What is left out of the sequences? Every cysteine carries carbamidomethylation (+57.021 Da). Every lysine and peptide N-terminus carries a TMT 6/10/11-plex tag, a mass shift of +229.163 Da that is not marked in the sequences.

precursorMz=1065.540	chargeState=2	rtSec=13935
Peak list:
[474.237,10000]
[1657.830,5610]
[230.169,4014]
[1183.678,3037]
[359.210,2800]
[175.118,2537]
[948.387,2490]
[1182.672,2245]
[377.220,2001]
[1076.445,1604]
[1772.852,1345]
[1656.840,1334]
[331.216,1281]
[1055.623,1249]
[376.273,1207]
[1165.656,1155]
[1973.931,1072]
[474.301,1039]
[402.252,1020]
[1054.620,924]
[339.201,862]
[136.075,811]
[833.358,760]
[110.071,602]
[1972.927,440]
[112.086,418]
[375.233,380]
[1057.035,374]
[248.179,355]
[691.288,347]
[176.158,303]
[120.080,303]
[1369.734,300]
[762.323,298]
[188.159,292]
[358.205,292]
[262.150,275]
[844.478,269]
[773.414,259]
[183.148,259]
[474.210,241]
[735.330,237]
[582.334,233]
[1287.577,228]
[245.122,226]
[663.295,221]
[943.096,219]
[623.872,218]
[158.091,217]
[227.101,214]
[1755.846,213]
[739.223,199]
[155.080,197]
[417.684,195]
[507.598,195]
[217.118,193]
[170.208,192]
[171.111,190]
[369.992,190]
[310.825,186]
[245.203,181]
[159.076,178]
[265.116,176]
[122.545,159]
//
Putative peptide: EN(+0.98)GCAADQPIQLEVLSR
Posterior probability: 0.99
Other candidates: none
Modifications: deamidation on N2
Formula: C86[13C]4H149N24[15N]O32S
Monoisotopic mass: 2129.0626 Da
Intensity explained: 64%
Bond coverage: 12 of 16
Species: Chlamydomonas reinhardtii
Precursor neutral mass: 2129.065 Da
Stretches of unproven order: G3-C4, P9-I10, Q11-E13
Fragment matches: immonium R-NH3 = 112.086, y1-NH3 = 158.091, y1 = 175.118, cleaved tag = 230.169, y2-NH3 = 245.122, y2 = 262.150, a1 = 331.216, internal-QPI = 339.201, y3-NH3 = 358.205, b1 = 359.210, y3 = 375.233, b2 = 474.237, y4 = 474.301, a4 = 663.295, b4 = 691.288, b5 = 762.323, b6 = 833.358, y7 = 844.478, b7 = 948.387, y9 = 1054.620, b8 = 1076.445, y10-NH3 = 1165.656, y10 = 1182.672, y10 M+1 = 1183.678, y15 = 1656.840, b14 = 1755.846

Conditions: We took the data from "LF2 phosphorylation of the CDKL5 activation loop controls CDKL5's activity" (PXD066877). The analysed material came from Chlamydomonas reinhardtii. Sample conditions: method: TMT 6-plex, Q Exactive Plus. The protease used was trypsin. Dissociation method: HCD.